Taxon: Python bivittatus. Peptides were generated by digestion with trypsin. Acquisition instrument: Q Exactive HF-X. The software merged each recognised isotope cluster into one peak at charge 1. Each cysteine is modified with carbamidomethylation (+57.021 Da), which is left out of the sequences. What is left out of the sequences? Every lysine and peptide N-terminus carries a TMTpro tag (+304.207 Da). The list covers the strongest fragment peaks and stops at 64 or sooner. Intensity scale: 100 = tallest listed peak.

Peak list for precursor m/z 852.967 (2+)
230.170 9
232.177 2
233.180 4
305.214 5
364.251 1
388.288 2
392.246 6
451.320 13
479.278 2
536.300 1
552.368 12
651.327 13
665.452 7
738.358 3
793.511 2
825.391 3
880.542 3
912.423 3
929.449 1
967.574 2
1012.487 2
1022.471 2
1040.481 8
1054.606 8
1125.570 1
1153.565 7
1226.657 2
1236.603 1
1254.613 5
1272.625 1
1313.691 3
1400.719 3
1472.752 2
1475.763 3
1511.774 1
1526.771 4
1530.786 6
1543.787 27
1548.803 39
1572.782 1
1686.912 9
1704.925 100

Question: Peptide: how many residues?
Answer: Peptide length = 11 residues.

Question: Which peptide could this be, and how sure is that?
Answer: SSGDSSSQLTK
Conf.: secure

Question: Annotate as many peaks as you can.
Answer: whole tag at 305.214, a1+ at 364.251, b1+ at 392.246, y1+ at 451.320, b2+ at 479.278, b3+ at 536.300, y2+ at 552.368, b4+ at 651.327, y3+ at 665.452, b5+ at 738.358, y4+ at 793.511, b6+ at 825.391, y5+ at 880.542, b7+ at 912.423, y6+ at 967.574, a8+ at 1012.487, b8-H2O+ at 1022.471, b8+ at 1040.481, y7+ at 1054.606, a9+ at 1125.570, b9+ at 1153.565, y9+ at 1226.657, b10-H2O+ at 1236.603, b10+ at 1254.613, y10+ at 1313.691, prec+ at 1704.925

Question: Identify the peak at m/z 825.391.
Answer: The m/z 825.391 peak is b6+, meaning the first 6 residues (SSGDSS), charge 1+.